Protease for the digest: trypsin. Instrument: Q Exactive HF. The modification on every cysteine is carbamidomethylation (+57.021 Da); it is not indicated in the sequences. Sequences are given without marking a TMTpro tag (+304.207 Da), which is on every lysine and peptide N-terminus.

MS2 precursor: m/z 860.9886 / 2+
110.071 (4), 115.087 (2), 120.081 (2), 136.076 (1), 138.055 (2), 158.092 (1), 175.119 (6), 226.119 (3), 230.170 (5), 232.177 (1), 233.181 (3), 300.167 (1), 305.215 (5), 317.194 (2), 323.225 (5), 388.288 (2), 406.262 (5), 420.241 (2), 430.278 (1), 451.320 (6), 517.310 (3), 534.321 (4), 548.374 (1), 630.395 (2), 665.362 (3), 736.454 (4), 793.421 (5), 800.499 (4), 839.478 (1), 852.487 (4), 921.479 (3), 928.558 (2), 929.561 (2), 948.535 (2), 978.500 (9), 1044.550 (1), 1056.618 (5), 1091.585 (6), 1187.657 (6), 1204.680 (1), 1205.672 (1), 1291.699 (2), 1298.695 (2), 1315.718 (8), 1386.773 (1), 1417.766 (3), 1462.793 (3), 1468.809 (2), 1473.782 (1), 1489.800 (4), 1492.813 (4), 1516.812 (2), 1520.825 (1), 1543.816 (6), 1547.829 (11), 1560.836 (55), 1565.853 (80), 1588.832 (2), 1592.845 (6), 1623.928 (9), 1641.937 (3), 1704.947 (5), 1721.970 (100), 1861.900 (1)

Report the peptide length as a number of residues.
It contains 13 residues.

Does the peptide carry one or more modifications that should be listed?
No modifications to list.

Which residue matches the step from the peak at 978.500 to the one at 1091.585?
For a gap of 113.085, the match is leucine or isoleucine (L/I), with residue mass 113.084.

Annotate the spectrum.
y1-17 (158.092); y1 (175.119); y3-17 (300.167); cleaved tag (305.215); y3 (317.194); b1 (406.262); y4 (430.278); y5 (517.310); b2 (534.321); y6 (630.395); b3 (665.362); b4 (793.421); y8 (800.499); b5 (921.479); y9 (928.558); b6 (978.500); y10 (1056.618); b7 (1091.585); y11 (1187.657); b8 (1204.680); b9 (1291.699); y12-17 (1298.695); y12 (1315.718); b10-18 (1386.773)

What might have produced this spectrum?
{"TQMQQGLISIAAR": 0.99}

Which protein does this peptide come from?
Ral GTPase-activating protein subunit alpha-1 (Ralgapa1, O55007), residues 1494 to 1506.

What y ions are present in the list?
y1, y3, y4, y5, y6, y8, y9, y10, y11 and y12.

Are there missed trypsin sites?
None.